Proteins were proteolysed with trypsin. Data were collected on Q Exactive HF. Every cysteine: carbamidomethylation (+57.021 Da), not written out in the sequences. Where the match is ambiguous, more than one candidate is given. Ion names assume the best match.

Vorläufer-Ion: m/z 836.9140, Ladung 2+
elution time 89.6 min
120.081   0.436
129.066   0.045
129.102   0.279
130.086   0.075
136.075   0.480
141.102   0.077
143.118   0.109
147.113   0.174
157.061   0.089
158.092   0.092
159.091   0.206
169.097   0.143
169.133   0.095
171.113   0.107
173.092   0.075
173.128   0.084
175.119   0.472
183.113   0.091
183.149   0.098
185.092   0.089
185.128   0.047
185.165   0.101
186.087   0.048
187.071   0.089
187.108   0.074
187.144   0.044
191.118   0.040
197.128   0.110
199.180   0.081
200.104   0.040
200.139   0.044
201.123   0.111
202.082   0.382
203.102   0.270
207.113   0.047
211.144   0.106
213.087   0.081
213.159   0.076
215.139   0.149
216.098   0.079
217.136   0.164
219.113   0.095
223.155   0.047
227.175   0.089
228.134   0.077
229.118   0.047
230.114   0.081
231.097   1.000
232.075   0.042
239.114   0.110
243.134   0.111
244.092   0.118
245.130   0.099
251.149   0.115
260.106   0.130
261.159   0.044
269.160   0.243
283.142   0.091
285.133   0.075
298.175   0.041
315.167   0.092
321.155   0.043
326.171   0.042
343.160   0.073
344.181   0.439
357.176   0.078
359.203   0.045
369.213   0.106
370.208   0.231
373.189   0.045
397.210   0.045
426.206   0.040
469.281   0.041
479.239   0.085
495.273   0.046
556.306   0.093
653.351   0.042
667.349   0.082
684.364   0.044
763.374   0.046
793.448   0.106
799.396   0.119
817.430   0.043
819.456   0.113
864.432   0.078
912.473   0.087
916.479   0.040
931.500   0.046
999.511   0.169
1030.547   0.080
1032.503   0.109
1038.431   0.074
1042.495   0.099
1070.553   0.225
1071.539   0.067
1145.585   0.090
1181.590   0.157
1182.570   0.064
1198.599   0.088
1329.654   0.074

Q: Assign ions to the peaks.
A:
269.16 y2+ +HL
370.21 y3+ +T
469.28 y4+ +V
556.31 y5+ +S
684.36 y6+ +Q
799.40 y7+ +D
912.47 y8+ +L
999.51 y9+ +S
1070.55 y10+ +A
1198.60 y11+ +Q
1329.65 y12+ +M
231.10 b2+ +TE
344.18 b3+ +L
251.15 y2-H2O+
667.35 y6-NH3+
1181.59 y11-NH3+
213.09 b2-H2O+
326.17 b3-H2O+
203.10 a2+
315.17 int. QSV
357.18 int. LDQ
373.19 int. LMQ

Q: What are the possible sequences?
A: {"TELMQASLDQSVTHL": "99%"}

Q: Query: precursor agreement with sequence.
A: The error is -0.2 ppm relative to the theoretical m/z of 836.9142.